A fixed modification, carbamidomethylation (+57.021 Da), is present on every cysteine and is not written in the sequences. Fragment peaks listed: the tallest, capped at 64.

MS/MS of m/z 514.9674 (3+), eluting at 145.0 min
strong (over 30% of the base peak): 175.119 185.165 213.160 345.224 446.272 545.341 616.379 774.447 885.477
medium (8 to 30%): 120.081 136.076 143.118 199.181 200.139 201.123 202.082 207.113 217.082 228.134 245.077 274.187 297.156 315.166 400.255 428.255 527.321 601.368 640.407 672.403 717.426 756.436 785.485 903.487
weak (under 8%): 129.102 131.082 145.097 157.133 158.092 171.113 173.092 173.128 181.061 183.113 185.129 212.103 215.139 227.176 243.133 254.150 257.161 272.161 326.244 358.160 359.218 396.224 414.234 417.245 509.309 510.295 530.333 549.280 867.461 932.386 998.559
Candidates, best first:
1) VLLSNLEGTAVTAVR, probability 0.99
PTMs: none
Chemical formula: C67H119N19O22
Error: +1.7 ppm
Intensity explained: 78%
Bond coverage: 12 of 14
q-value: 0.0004
Observed mass: 1541.880 Da
Order taken from the database: V1-L2, S4-N5
Fragment assignments:
m/z 143.12: int. AV-CO
m/z 145.10: int. TA-CO
m/z 158.09: y1-NH3
m/z 171.11: int. AV
m/z 173.09: int. TA
m/z 173.13: int. LS-CO
m/z 175.12: y1
m/z 183.11: int. LS-H2O
m/z 185.17: a2
m/z 199.18: int. LL-CO
m/z 200.14: int. NL-CO
m/z 201.12: int. LS
m/z 202.08: int. SN
m/z 213.16: b2
m/z 215.14: int. LE-CO
m/z 227.18: int. LL
m/z 228.13: int. NL
m/z 243.13: int. LE
m/z 254.15: int. TAV-H2O
m/z 257.16: y2-NH3
m/z 272.16: int. TAV
m/z 274.19: y2
m/z 297.16: int. LSN-H2O
m/z 315.17: int. LSN
m/z 326.24: b3
m/z 345.22: y3
m/z 359.22: y7++
m/z 446.27: y4
m/z 509.31: b5-H2O
m/z 510.30: b5-NH3
m/z 527.32: b5
m/z 545.34: y5
m/z 616.38: y6
m/z 640.41: b6
m/z 717.43: y7
m/z 756.44: y8-H2O
m/z 774.45: y8
m/z 885.48: y9-H2O
m/z 903.49: y9
m/z 998.56: b10

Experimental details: The protease used was trypsin. Mass spectrometer Q Exactive, fragmentation HCD.